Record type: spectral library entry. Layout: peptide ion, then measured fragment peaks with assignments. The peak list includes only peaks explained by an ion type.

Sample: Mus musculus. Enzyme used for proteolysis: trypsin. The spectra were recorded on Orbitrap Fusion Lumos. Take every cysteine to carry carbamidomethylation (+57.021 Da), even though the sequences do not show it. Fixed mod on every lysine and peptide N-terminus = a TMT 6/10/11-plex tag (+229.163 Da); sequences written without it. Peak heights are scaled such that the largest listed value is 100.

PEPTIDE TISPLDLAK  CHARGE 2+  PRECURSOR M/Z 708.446
<pre>
(230.170,100) "cleaved tag"
(303.223,22) "a(1)"
(326.170,11) "int PLD"
(331.217,78) "b(1)"
(376.275,57) "y(1)"
(413.203,9) "int SPLD"
(416.306,16) "a(2)"
(426.292,4) "b(2)-18"
(439.254,6) "int PLDL"
(444.301,60) "b(2)"
(447.312,26) "y(2)"
(503.338,14) "a(3)"
(513.322,5) "b(3)-18"
(531.333,58) "b(3)"
(560.396,75) "y(3)"
(675.423,23) "y(4)"
(699.441,27) "precursor-18^2+"
(713.473,5) "a(5)"
(741.471,10) "b(5)"
(788.506,10) "y(5)"
(856.496,86) "b(6)"
(885.560,70) "y(6)"
(969.581,16) "b(7)"
(972.591,43) "y(7)"
(1040.616,16) "b(8)"
(1085.674,24) "y(8)"
</pre>
Reliability: 0.99

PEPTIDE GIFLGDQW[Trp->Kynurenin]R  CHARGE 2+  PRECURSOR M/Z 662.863
<pre>
(120.080,7) "Imm-F"
(158.092,11) "y(1)-17"
(175.118,75) "y(1)"
(230.170,63) "cleaved tag"
(259.196,10) "a(1)"
(287.191,51) "b(1)"
(348.166,37) "y(2)-17"
(365.193,10) "y(2)"
(372.280,48) "a(2)"
(400.275,51) "b(2)"
(475.240,10) "y(3)-18"
(476.223,10) "y(3)-17"
(493.251,100) "y(3)"
(519.349,16) "a(3)"
(547.343,94) "b(3)"
(660.427,49) "b(4)"
(665.301,11) "y(5)"
(717.449,28) "b(5)"
(778.383,20) "y(6)"
(832.476,100) "b(6)"
(925.450,31) "y(7)"
(960.533,9) "b(7)"
(1038.537,10) "y(8)"
</pre>
Reliability: 0.90

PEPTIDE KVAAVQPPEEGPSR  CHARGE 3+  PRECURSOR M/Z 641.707
<pre>
(175.119,12) "y(1)"
(230.170,95) "cleaved tag"
(294.217,9) "b(1)^2+"
(343.751,10) "b(2)^2+"
(386.186,12) "y(7)^2+"
(399.199,9) "y(4)-17"
(416.225,27) "y(4)"
(545.268,13) "y(5)"
(587.429,11) "b(1)"
(674.313,7) "y(6)"
(686.496,10) "b(2)"
(757.534,62) "b(3)"
(771.364,38) "y(7)"
(828.571,85) "b(4)"
(851.389,7) "y(8)-17"
(868.416,100) "y(8)"
(899.644,25) "a(5)"
(927.639,68) "b(5)"
(996.477,7) "y(9)"
(1027.703,28) "a(6)"
(1055.698,71) "b(6)"
(1095.547,7) "y(10)"
</pre>
Reliability: 0.99